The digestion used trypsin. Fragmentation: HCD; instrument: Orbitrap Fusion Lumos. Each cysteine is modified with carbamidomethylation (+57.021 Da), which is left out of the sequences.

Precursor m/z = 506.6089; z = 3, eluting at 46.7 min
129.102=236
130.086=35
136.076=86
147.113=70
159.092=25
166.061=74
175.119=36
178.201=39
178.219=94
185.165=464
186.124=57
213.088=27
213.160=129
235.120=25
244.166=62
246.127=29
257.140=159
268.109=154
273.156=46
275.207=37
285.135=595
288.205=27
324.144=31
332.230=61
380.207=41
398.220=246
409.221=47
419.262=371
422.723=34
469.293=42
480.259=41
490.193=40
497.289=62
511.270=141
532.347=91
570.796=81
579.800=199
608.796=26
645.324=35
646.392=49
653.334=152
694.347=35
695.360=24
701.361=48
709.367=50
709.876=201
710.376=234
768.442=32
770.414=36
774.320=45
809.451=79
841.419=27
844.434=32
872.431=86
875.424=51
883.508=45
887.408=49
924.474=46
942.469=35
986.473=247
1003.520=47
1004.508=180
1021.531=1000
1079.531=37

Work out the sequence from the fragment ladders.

For precursor m/z 506.6089 and charge 3+: neutral mass 1516.805 Da.

Stepping through the y ions from the C-terminus, beginning from water plus a proton (19.018):
y1 147.113: +128.095 = K
y2 275.207: +128.094 = K
y3 332.230: +57.023 = G
y4 419.262: +87.032 = S
y5 532.347: +113.085 = L/I
y6 646.392: +114.045 = N
y7 809.451: +163.059 = Y
y8 924.474: +115.023 = D
y9 1021.531: +97.057 = P
The last y ion falls 496.28 short of MH+, which corresponds to a gap, not read here

From the N-terminus, the b series, with one proton (1.007) as its origin:
b2 213.160: +212.153 = a gap, perhaps L/I + V
b4 497.289: +284.129 = a gap, perhaps F + H
b6 709.367: +212.078 = a gap, perhaps D + P
b7 872.431: +163.064 = Y
b8 986.473: +114.042 = N

What the steps support is [212.153 Da][284.129 Da]PDYNLSGKK; they leave the rest open. Each L may be isoleucine.

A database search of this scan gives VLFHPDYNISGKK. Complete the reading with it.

Gap 212.153 -> VL (212.152)
Gap 284.129 -> FH (284.127)
The whole peptide comes to 1516.804 Da, against 1516.805 measured.

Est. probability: 99%
Fragment matches:
129.102: y1-H2O+
130.086: y1-NH3+
136.076: imm(Y)
147.113: y1+
185.165: a2+
186.124: int(GK)
213.088: int(PD)
213.160: b2+
235.120: int(HP)
257.140: int(FH-CO)
273.156: int(SGK)
275.207: y2+
285.135: int(FH)
332.230: y3+
398.220: int(LFH)
419.262: y4+
469.293: a4+
490.193: int(PDYN)
497.289: b4+
511.270: y9++
532.347: y5+
570.796: y10-H2O++
579.800: y10++
646.392: y6+
653.334: y11++
701.361: y12-NH3++
709.367: b6+
709.876: y12++
710.376: y12++ isotope
809.451: y7+
844.434: a7+
872.431: b7+
924.474: y8+
986.473: b8+
1003.520: y9-H2O+
1004.508: y9-NH3+
1021.531: y9+